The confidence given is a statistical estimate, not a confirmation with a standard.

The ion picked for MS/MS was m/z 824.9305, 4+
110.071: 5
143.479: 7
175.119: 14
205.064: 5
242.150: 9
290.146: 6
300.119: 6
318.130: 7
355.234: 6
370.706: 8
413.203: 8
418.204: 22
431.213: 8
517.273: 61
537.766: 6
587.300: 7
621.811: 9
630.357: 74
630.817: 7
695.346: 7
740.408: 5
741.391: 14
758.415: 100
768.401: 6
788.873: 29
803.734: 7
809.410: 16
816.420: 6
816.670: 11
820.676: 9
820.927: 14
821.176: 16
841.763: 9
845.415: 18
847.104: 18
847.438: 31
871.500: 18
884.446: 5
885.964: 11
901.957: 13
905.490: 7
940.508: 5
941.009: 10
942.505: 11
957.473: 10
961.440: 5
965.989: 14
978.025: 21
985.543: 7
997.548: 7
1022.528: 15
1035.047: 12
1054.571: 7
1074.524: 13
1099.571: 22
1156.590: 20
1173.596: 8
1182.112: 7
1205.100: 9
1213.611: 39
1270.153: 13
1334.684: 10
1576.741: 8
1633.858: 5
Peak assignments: 175.119 y1 +R, 290.146 y2 +D, 418.204 y3 +Q, 517.273 y4 +V, 630.357 y5 +I, 758.415 y6 +Q, 871.500 y7 +L, 985.543 y8 +N, 205.064 b2 +M[+15.9949]G, 961.440 b9, 1074.524 b10 +I, 537.766 b10(2+), 1173.596 b11 +V, 587.300 b11(2+), 630.817 b12(2+) +S, 1633.858 b15 +FLL, 885.964 b16(2+) +H, 942.505 b17(2+) +I, 978.025 b18(2+) +A, 1035.047 b19(2+) +N, 1156.590 b21(2+) +EN, 1213.611 b22(2+) +N, 809.410 b22(3+), 1270.153 b23(2+) +L, 847.104 b23(3+), 740.408 y6-H2O, 741.391 y6-NH3, 370.706 y6-H2O(2+), 621.811 b12-H2O(2+), 695.346 b13-H2O(2+), 1205.100 b22-NH3(2+), 820.676 parent-NH3(4+), 1099.571 parent(3+), 242.150 internal-LQ, 355.234 internal-LQI, 110.071 imm(H), 820.927 parent-NH3(4+) iso1, 821.176 parent-NH3(4+) iso2, 847.438 b23(3+) iso1
Candidate sequences:
* M[+15.9949]GETVRPSSIVSFLLHIANENNLQIVQDR (99%)
Modified residues: oxidation on M1 | Calculated monoisotopic mass: 3295.6983 Da | Bonds covered: 18 of 28 | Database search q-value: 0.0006 | Source protein: Condensin complex subunit dpy-26 (dpy-26, G5EGE9) | Position in protein: 1143-1171 | Taxon: Caenorhabditis elegans | Neutral mass: 3295.693 Da

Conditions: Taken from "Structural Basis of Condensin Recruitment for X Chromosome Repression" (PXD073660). organism=Caenorhabditis elegans. Conditions of this sample: treatment: BS3 cross-linking; dose: 0.5 mM BS3; extract: in-gel trypsin digest of cross-linked bands. Digestion of the proteins employed trypsin. The instrument used was Orbitrap Ascend.